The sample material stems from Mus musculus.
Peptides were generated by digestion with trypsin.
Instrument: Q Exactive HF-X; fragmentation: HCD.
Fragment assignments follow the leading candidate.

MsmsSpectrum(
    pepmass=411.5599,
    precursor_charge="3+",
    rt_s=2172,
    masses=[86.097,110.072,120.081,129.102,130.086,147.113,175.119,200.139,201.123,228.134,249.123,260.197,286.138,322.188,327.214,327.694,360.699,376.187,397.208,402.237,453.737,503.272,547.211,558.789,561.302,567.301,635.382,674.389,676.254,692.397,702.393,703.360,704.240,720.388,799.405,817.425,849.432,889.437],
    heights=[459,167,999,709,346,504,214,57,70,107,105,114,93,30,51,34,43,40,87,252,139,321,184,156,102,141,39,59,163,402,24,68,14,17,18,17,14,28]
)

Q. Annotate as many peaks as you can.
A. 120.081 = imm F; 503.272 = y(7)++; 175.119 = y(1); 558.789 = y(8)-NH3++; 567.301 = y(8)++; 453.737 = y(6)++; 228.134 = b(2); 703.360 = y(5)-NH3; 200.139 = a(2); 360.699 = y(5)++; 889.437 = y(6)-NH3; 720.388 = y(5)

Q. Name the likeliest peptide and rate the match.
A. VQVWFQNRR
Posterior probability: 0.99

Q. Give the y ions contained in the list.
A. y1, y5, y6, y7 and y8.

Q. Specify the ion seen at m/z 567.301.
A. For m/z 567.301, the assignment is y(8)++: the last 8 residues (QVWFQNRR), charge 2+.

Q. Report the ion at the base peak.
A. The ion imm F gives the peak at m/z 120.081; it corresponds to the immonium ion of phenylalanine.

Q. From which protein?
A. Paired mesoderm homeobox protein 1 (Prrx1, P63013), residues 138 to 146; it is shared, with other genes numbering 15.